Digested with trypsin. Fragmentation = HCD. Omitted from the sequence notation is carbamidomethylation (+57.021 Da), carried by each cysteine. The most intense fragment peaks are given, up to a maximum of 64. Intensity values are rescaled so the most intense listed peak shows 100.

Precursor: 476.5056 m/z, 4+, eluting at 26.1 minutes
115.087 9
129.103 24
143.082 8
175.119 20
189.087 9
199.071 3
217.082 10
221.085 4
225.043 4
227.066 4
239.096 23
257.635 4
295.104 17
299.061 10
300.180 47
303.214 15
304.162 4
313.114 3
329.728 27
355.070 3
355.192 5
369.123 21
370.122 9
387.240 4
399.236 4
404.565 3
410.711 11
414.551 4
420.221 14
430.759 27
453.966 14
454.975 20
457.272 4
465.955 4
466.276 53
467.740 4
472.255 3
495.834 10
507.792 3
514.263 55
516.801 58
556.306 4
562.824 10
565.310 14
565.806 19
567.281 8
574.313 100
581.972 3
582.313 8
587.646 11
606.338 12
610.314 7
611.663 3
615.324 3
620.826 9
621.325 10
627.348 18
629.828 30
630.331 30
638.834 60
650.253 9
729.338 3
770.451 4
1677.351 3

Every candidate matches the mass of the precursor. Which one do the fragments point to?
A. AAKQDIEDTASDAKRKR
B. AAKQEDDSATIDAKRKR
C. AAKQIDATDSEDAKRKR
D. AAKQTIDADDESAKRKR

AAKQDIEDTASDAKRKR (A).

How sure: 0.99
Peak annotations: 115.087 [a2] | 143.082 [b2] | 175.119 [y1] | 189.087 [int DT-CO] | 199.071 [int DT-H2O] | 217.082 [int DT] | 257.635 [b5^2] | 303.214 [y2] | 329.728 [y5^2] | 387.240 [y6^2] | 399.236 [b4] | 430.759 [y7^2] | 457.272 [y8-H2O^2] | 466.276 [y8^2] | 507.792 [y9-H2O^2] | 514.263 [b5] | 516.801 [y9^2] | 565.310 [y10-H2O^2] | 565.806 [y10-NH3^2] | 574.313 [y10^2] | 587.646 [y15^3] | 627.348 [b6] | 629.828 [y11-H2O^2] | 630.331 [y11-H2O^2+i] | 638.834 [y11^2]